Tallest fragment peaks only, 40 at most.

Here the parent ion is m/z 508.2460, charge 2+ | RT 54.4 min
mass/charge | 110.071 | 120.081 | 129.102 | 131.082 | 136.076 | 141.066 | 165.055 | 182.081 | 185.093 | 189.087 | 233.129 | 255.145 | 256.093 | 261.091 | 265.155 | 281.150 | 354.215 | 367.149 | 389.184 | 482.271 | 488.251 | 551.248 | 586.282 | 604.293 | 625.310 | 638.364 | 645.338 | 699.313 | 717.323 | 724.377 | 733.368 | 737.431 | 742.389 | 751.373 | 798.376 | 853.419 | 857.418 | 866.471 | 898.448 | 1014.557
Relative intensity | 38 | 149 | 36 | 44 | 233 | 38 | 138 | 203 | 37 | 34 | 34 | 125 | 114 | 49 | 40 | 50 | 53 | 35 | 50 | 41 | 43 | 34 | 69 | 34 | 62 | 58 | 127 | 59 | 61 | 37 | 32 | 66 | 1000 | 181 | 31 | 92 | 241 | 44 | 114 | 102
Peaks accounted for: y2 +HV at 255.15 | y3 +V at 354.22 | y4 +Q at 482.27 | y5 +Y at 645.34 | y6 +P at 742.39 | y7 +D at 857.42 | y4-NH3(2+) at 233.13 | b2-H2O at 141.07 | b3-H2O at 256.09 | a2 at 131.08 | int(PYQ) at 389.18 | int(PYQV) at 488.25 | int(PYQVH) at 625.31 | imm(H) at 110.07 | imm(Y) at 136.08
Leading candidate: ASDPYQVHV, probability 0.99
Theoretical neutral mass: 1014.4771 Da | Precursor mass error: +0.4 ppm | Explained intensity: 56% | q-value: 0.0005 | Protein's organism: Homo sapiens | Observed mass: 1014.477 Da | Order not shown by the fragments: A1-S2, H8-V9

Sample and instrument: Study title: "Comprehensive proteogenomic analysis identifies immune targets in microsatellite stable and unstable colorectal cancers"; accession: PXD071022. The sample was taken from Homo sapiens. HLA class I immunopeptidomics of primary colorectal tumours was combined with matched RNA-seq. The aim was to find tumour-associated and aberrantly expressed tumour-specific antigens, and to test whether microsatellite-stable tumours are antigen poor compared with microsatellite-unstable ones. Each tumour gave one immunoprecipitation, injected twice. Sample details: material: primary tumor tissue (colon); clinical group: colorectal signet ring cell carcinoma; extract: HLA class I peptides (W6/32 immunoprecipitation). The peptides were measured without protease digestion. The mass spectrometer was Orbitrap Ascend.